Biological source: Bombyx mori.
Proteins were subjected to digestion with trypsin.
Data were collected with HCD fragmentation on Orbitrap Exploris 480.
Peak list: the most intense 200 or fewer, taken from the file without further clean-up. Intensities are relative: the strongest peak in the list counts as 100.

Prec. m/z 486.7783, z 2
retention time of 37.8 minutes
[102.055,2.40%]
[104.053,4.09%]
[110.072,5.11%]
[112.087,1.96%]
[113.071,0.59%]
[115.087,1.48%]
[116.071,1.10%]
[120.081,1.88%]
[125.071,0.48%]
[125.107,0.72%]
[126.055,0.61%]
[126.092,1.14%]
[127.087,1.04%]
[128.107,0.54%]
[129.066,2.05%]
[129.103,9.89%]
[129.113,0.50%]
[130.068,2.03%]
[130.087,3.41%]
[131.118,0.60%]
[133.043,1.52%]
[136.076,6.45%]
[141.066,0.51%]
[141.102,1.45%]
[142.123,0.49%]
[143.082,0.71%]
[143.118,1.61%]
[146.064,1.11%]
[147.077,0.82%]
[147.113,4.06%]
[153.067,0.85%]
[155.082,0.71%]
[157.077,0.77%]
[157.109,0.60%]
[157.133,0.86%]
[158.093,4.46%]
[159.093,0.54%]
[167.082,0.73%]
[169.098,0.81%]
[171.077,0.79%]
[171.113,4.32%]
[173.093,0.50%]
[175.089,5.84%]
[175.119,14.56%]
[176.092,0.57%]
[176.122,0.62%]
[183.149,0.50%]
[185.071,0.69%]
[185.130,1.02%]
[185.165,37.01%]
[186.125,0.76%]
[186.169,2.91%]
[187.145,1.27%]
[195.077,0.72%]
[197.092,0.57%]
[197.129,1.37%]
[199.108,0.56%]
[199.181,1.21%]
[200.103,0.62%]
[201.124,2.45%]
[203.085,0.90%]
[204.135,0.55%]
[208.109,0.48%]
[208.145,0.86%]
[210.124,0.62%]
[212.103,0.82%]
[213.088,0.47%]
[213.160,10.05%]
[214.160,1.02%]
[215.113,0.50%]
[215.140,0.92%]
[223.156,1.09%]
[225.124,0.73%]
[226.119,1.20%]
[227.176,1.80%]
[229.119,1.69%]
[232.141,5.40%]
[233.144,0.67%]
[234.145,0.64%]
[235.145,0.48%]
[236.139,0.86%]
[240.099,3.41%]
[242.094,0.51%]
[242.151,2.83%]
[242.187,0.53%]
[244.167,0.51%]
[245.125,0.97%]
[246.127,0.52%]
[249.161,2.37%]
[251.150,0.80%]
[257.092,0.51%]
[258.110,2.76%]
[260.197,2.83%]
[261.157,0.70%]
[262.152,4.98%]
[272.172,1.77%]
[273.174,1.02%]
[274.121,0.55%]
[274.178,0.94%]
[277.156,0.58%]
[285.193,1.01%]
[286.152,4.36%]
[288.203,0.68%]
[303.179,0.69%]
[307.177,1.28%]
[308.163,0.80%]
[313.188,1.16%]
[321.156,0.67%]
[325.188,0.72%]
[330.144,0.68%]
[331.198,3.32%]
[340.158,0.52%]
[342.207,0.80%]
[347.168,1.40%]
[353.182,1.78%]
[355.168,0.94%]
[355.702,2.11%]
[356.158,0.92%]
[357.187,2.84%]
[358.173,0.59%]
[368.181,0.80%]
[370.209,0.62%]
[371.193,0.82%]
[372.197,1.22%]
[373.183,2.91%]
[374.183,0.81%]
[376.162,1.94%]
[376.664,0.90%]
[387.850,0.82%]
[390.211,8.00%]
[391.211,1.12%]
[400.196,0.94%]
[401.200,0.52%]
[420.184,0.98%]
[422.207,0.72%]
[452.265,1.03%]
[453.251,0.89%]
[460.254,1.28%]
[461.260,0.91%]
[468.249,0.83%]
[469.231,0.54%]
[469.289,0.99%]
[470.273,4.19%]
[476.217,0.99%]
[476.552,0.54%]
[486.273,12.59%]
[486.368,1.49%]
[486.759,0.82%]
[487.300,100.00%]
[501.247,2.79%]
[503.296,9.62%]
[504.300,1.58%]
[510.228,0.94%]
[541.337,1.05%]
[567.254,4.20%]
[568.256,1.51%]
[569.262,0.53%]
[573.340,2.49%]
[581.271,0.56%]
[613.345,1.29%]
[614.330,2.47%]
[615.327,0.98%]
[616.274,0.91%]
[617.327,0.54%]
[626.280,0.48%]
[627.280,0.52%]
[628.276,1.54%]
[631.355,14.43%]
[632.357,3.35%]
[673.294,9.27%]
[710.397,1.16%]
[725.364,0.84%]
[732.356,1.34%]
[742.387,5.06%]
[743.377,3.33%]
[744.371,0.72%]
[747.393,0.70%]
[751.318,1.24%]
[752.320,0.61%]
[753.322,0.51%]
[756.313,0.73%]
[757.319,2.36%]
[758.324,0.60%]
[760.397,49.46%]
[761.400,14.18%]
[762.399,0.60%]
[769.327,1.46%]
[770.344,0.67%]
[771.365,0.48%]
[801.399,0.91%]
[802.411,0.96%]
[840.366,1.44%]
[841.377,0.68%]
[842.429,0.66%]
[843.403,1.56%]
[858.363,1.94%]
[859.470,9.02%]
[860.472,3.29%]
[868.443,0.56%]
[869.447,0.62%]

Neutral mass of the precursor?
With 1.00728 as the proton mass, (m/z − 1.00728) × 2 = 971.542 Da.

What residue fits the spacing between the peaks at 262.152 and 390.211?
The step is 128.059; glutamine (Q) has residue mass 128.059 and matches it.

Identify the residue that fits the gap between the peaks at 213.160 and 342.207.
For a gap of 129.047, the match is glutamate (E), with residue mass 129.043.

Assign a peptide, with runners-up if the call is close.
LVEQIQSR - 99%

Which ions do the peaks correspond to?
y1 175.119, y2 262.152, y3 390.211, y4 503.296, y5 631.355, y6 760.397, y7 859.470, b2 213.160, b3 342.207, y1-H2O 157.109, y1-NH3 158.093, y2-NH3 245.125, y3-H2O 372.197, y3-NH3 373.183, y5-H2O 613.345, y5-NH3 614.330, y5-H2O++ 307.177, y6-H2O 742.387, y6-NH3 743.377, a2 185.165, internal VE-CO 201.124, internal VE 229.119, internal EQ-H2O 240.099, internal QI 242.151, internal EQ 258.110, internal EQI-H2O 353.182, internal QIQ 370.209, internal EQI 371.193, imm(E) 102.055, imm(R-NH3) 112.087, imm(R) 129.113, y1 M+1 176.122, a2 M+1 186.169, y3-NH3 M+1 374.183, y3 M+1 391.211, y4 M+1 504.300, y5 M+1 632.357, y6 M+1 761.400, y6 M+2 762.399, y7 M+1 860.472

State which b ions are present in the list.
b2 and b3.